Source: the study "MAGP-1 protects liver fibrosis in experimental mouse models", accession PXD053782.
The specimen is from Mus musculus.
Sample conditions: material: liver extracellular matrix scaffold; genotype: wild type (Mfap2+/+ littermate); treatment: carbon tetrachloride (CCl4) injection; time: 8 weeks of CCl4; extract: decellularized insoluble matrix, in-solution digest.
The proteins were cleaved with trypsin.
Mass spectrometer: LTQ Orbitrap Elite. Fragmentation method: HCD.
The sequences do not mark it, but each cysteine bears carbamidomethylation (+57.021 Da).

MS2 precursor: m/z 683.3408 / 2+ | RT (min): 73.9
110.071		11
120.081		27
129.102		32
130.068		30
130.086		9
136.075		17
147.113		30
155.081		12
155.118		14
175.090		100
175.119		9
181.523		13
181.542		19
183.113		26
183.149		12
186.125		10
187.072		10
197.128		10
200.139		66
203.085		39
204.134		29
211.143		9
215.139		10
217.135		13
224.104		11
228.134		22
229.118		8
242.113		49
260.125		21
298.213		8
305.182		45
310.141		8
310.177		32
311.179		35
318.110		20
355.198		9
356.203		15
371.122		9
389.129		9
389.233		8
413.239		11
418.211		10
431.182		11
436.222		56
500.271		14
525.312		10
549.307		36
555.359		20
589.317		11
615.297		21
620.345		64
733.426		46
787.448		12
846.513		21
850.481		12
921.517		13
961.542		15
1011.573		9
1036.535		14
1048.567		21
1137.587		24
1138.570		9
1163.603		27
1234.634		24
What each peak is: 147.113 (y1 +K), 204.134 (y2 +G), 305.182 (y3 +T), 436.222 (y4 +M), 549.307 (y5 +L), 620.345 (y6 +A), 733.426 (y7 +L), 846.513 (y8 +L), 961.542 (y9 +D), 1048.567 (y10 +S), 1163.603 (y11 +D), 1234.634 (y12 +A), 203.085 (b2 +MA), 318.110 (b3 +D), 129.102 (y1-H2O), 130.086 (y1-NH3), 186.125 (y2-H2O), 418.211 (y4-H2O), 175.090 (a2), 187.072 (int AD), 229.118 (int DL), 298.213 (int LLA), 389.129 (int ADSD), 413.239 (int DLLA)
Proposed peptide: MADSDLLALMTGK
Estimated confidence: confident, 99%
Runners-up: none in contention
Matched intensity: 49% | Cleavages seen: 12 of 12 | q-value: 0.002 | Organism: Mus musculus | Neutral mass: 1364.667 Da | Specificity: one end was not made by the enzyme